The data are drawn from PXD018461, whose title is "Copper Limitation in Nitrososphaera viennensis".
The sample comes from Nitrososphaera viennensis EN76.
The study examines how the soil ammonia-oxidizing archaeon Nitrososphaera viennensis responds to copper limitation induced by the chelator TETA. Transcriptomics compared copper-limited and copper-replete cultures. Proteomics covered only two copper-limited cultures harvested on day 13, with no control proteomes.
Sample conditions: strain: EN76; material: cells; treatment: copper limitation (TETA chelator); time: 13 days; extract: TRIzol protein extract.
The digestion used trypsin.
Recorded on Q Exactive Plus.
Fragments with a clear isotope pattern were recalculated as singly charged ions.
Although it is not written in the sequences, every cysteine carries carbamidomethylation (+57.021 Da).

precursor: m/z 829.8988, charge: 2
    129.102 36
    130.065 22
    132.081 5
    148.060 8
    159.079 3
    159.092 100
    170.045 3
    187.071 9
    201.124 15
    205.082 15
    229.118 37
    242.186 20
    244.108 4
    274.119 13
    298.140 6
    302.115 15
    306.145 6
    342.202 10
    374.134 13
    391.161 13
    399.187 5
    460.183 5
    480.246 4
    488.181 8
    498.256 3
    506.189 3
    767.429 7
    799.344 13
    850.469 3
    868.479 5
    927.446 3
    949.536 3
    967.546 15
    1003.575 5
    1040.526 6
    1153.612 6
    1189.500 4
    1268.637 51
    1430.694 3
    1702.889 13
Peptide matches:
* VELKPAETVGEDWGQ(deam) | 0.99
Modifications: deamidation on Q15; Elemental formula: C73H111N17O27; Precursor error: -0.3 ppm; Share of listed intensity explained: 76%; Bond coverage: 10 of 14; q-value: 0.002; Protein match: Putative lysine biosynthesis protein LysW (NVIE_016510, A0A060HH68); Precursor neutral mass: 1657.783 Da; Stretches of unproven order: V1-E2, P5-E7, G10-E11
Ion assignments: {"y1": 148.060, "W immonium": 159.092, "y2-H2O": 187.071, "a2": 201.124, "y2": 205.082, "b2": 229.118, "int LK": 242.186, "int WG": 244.108, "int DW-CO": 274.119, "int PAE": 298.140, "int DW": 302.115, "b3": 342.202, "y3-NH3": 374.134, "y3": 391.161, "int PAET": 399.187, "y4-H2O": 488.181, "int PAETV": 498.256, "y4": 506.189, "b7": 767.429, "b8-H2O": 850.469, "b8": 868.479, "b9-H2O": 949.536, "b9": 967.546, "b11": 1153.612, "y11": 1189.500, "b12": 1268.637}